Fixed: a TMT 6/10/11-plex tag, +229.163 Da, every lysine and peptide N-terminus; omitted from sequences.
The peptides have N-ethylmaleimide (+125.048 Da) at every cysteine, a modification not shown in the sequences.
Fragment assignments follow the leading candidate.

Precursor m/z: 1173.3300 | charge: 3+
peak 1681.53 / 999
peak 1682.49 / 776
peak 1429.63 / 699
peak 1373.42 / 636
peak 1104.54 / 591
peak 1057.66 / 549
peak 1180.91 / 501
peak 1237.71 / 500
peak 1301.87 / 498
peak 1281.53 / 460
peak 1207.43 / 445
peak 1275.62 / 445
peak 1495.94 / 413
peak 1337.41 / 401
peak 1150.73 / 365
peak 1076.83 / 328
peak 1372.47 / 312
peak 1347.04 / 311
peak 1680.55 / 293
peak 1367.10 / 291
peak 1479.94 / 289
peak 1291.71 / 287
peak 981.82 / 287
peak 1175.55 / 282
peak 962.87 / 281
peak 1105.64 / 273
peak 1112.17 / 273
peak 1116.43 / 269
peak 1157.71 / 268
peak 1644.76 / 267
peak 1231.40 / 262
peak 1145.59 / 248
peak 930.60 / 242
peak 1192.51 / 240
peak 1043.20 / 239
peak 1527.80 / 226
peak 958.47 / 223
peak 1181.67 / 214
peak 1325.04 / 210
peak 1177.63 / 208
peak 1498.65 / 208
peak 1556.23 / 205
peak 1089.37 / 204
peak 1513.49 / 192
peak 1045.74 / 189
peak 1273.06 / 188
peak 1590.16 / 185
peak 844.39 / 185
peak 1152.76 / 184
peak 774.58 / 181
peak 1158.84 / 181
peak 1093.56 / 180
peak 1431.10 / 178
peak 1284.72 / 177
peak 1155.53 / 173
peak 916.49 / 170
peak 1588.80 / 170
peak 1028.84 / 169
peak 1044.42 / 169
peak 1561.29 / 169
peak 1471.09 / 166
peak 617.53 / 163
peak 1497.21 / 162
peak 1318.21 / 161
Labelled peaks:
m/z 774.58: y5
m/z 916.49: y7 +AA
m/z 1157.71: y9 +IQ
m/z 930.60: y13^2+
m/z 1207.43: y19^2+
m/z 1281.53: y20^2+ +F
m/z 1588.80: y25^2+
m/z 844.39: b5
m/z 1104.54: b7 +IF
m/z 1175.55: b8 +A
m/z 1180.91: b17^2+
m/z 1237.71: b18^2+ +I
m/z 1301.87: b19^2+ +Q
m/z 1337.41: b20^2+ +A
m/z 1372.47: b21^2+ +A
m/z 1429.63: b22^2+ +L
m/z 1479.94: b23^2+ +T
m/z 1105.64: b7 M+1
m/z 1158.84: y9 M+1
Candidate: LGESCIFAPAN(+0.98)VTSEKEIQAALTLAK (65%); or LGESCIFAPANVTSEKEIQAALTLAK via the M+1 peak (5%); or LGESCIFAPANVTSEKEIQ(+0.98)AALTLAK (5%)

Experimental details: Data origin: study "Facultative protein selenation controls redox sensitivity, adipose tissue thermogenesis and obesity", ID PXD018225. Biological source: Mus musculus. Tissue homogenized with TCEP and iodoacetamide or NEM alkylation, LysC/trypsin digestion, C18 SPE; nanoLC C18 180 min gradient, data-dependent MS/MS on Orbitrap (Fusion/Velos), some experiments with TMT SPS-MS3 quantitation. Digestion of the proteins employed trypsin. Instrument = LTQ Orbitrap Velos; fragmentation = CID. Low-resolution MS/MS; allow 0.5 m/z on fragment masses.